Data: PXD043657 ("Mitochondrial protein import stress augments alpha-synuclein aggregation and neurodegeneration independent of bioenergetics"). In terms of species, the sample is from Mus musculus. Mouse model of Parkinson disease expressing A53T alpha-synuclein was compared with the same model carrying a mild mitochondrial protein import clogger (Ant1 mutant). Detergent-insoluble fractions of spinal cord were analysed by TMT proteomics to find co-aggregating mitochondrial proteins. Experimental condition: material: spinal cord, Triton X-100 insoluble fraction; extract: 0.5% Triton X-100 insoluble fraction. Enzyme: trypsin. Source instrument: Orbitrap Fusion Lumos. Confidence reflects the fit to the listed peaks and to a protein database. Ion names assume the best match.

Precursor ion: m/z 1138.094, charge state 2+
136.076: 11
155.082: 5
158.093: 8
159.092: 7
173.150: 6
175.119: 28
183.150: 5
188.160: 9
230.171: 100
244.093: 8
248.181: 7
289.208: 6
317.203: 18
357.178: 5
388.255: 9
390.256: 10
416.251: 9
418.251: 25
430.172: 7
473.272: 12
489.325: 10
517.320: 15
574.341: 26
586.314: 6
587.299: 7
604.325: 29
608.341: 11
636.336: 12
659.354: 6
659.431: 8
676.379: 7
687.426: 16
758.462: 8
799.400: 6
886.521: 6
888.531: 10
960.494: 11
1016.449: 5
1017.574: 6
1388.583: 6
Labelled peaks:
y1 +R	175.12
y5	604.33
y8 +QLD	960.49
b1 +[TMT6plex]-S	317.20
b2 +T	418.25
b3 +V	517.32
b4 +G	574.34
b5 +L	687.43
b6 +A	758.46
b7 +Q	886.52
y1-NH3	158.09
y5-NH3	587.30
a1	289.21
a2	390.26
a3	489.33
a5	659.43
internal-DQ	244.09
internal-DQL	357.18
internal-QWD	430.17
W immonium	159.09
cleaved tag	230.17
Likeliest peptide: [TMT6plex]-STVGLAQQWDQLDQLGMR, probability 99%
Backbone bonds with an ion: 10 of 17
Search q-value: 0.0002
Protein: Spectrin alpha chain, non-erythrocytic 1 (Sptan1, P16546)
Residues: 2286-2303
Species: Mus musculus
Order not shown by the fragments: Q8-D10, Q11-D13, Q14-M17